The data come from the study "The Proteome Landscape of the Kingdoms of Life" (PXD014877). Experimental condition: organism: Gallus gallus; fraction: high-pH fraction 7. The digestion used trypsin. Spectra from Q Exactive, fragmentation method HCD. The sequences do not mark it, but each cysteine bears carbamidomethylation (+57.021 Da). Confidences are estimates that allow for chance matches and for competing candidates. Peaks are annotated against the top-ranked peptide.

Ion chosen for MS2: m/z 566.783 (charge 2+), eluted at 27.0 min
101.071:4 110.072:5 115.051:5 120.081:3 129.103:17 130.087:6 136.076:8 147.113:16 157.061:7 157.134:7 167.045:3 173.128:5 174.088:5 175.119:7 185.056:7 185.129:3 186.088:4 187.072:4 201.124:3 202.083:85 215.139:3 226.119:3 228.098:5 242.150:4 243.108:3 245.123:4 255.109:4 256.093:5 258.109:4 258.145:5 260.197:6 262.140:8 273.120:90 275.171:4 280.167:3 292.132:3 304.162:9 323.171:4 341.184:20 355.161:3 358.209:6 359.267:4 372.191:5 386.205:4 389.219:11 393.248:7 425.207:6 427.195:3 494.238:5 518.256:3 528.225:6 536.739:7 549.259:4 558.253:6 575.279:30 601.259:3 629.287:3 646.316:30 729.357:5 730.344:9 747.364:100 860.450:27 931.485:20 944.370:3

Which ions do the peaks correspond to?
y7 at 747.364, b3 at 273.120, b2 at 202.083, y6 at 646.316, y5 at 575.279, y8 at 860.450, y9 at 931.485, y1-18 at 129.103, y1 at 147.113, y3 at 389.219, y7-17 at 730.344, int(AI-28) at 157.134, b2-17 at 185.056, y5-17 at 558.253, a4 at 358.209, y1-17 at 130.087, a2 at 174.088, b3-17 at 256.093, y2-17 at 258.145, y7-18 at 729.357, y3-17 at 372.191, b3-18 at 255.109, int(NA) at 186.088, y2 at 275.171, int(AGE) at 258.109, int(GE) at 187.072, a3 at 245.123, imm. Q at 101.071, b4 at 386.205, y4 at 518.256, int(NQ) at 243.108, int(IT) at 215.139, int(AI) at 185.129, y6-17 at 629.287

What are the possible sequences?
SNAITAGENQK 99%